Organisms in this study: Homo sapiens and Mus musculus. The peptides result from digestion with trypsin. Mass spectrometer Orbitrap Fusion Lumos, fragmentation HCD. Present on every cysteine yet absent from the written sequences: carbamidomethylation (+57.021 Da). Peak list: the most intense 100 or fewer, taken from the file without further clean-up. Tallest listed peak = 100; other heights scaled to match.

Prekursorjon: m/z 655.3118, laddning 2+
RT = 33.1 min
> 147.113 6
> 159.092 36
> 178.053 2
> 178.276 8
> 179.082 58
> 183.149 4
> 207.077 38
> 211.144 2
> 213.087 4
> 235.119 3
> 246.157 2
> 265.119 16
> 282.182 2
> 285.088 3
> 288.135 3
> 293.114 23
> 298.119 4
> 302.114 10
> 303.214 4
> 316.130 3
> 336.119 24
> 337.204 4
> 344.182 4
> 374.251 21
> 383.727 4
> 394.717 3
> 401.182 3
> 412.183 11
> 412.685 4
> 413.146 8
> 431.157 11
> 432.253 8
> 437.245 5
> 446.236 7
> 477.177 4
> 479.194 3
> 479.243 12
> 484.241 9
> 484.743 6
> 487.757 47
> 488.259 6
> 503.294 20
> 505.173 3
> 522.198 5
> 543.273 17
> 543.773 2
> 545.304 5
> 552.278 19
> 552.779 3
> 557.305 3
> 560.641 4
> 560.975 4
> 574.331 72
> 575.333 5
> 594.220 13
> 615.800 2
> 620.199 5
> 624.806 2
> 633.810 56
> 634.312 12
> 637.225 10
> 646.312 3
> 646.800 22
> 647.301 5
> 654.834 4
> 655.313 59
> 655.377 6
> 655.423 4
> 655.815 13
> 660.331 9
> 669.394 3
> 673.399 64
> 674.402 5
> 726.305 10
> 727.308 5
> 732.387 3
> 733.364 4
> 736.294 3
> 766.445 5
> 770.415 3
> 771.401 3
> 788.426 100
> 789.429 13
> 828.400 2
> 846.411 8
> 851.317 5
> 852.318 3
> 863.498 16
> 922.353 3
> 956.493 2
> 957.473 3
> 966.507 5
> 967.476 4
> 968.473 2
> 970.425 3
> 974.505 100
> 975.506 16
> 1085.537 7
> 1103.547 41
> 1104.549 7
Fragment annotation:
y1	147.113
W immonium	159.092
a1	179.082
b1	207.077
internal-EW-CO	288.135
internal-EW-H2O	298.119
internal-WD	302.114
y2	303.214
internal-EW	316.130
b2	336.119
y6²⁺	337.204
y3	374.251
y7²⁺	394.717
internal-WDV	401.182
internal-EWD-H2O	413.146
internal-EWD	431.157
y8-NH3²⁺	479.243
y8²⁺	487.757
y8²⁺ isotope	488.259
y4	503.294
b3	522.198
y9-H2O²⁺	543.273
y9-H2O²⁺ isotope	543.773
y9²⁺	552.278
y9²⁺ isotope	552.779
y5-NH3	557.305
y5	574.331
y5 isotope	575.333
b4	637.225
precursor-H2O²⁺	646.312
precursor-NH3²⁺	646.800
precursor-NH3²⁺ isotope	647.301
precursor²⁺	655.313
precursor²⁺ isotope	655.815
y6	673.399
y6 isotope	674.402
b5	736.294
y7-H2O	770.415
y7-NH3	771.401
y7	788.426
y7 isotope	789.429
y8-H2O	956.493
y8-NH3	957.473
y8	974.505
y8 isotope	975.506
y9-H2O	1085.537
y9	1103.547
y9 isotope	1104.549
Sequence: [Carbamyl]-YEWDVAEARK, 65% or other, 35%